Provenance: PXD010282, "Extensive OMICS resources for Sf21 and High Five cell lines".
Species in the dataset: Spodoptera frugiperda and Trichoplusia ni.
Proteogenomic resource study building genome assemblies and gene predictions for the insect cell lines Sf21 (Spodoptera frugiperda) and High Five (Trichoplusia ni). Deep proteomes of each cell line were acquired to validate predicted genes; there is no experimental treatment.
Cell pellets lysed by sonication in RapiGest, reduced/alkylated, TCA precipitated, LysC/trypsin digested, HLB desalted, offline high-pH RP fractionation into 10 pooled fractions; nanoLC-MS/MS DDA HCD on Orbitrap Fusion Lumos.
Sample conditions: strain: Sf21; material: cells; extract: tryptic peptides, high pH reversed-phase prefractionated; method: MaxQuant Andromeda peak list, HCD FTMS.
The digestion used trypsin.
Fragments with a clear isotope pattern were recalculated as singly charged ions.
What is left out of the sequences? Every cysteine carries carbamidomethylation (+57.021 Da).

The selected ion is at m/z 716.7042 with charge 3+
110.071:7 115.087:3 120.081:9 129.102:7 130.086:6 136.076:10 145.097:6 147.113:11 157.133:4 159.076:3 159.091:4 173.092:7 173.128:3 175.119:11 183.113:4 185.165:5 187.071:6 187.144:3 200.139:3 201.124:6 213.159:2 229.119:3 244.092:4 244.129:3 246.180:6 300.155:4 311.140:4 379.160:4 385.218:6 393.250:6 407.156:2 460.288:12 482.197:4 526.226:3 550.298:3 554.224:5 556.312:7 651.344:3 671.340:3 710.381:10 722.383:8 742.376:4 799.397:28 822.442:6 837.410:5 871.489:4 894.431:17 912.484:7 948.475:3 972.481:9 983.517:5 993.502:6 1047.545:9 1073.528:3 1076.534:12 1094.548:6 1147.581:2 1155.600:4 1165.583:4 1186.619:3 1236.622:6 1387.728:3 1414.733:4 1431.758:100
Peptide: GELIHTNEVTAALGADYFVK, 99%
PTMs: none; Precursor mass error: +0.4 ppm
Annotated peaks:
110.071 7 H immonium
115.087 3 unknown
120.081 9 F immonium
129.102 7 y1-H2O
130.086 6 y1-NH3
136.076 10 Y immonium
145.097 6 unknown
147.113 11 y1
157.133 4 unknown
159.076 3 a2
159.091 4 unknown
173.092 7 unknown
173.128 3 unknown
175.119 11 unknown
183.113 4 unknown
185.165 5 unknown
187.071 6 b2
187.144 3 unknown
200.139 3 unknown
201.124 6 unknown
213.159 2 unknown
229.119 3 unknown
244.092 4 int. GAD
244.129 3 int. TAA
246.180 6 y2
300.155 4 b3
311.140 4 unknown
379.160 4 unknown
385.218 6 unknown
393.250 6 y3
407.156 2 int. GADY
460.288 12 unknown
482.197 4 int. HTNE
526.226 3 unknown
550.298 3 b5
554.224 5 unknown
556.312 7 y4
651.344 3 b6
671.340 3 y5
710.381 10 unknown
722.383 8 unknown
742.376 4 y6
799.397 28 y7
822.442 6 unknown
837.410 5 unknown
871.489 4 unknown
894.431 17 b8
912.484 7 y8
948.475 3 unknown
972.481 9 unknown
983.517 5 y9
993.502 6 b9
1047.545 9 unknown
1073.528 3 unknown
1076.534 12 b10-H2O
1094.548 6 b10
1147.581 2 b11-H2O
1155.600 4 y11
1165.583 4 b11
1186.619 3 unknown
1236.622 6 b12
1387.728 3 unknown
1414.733 4 unknown
1431.758 100 unknown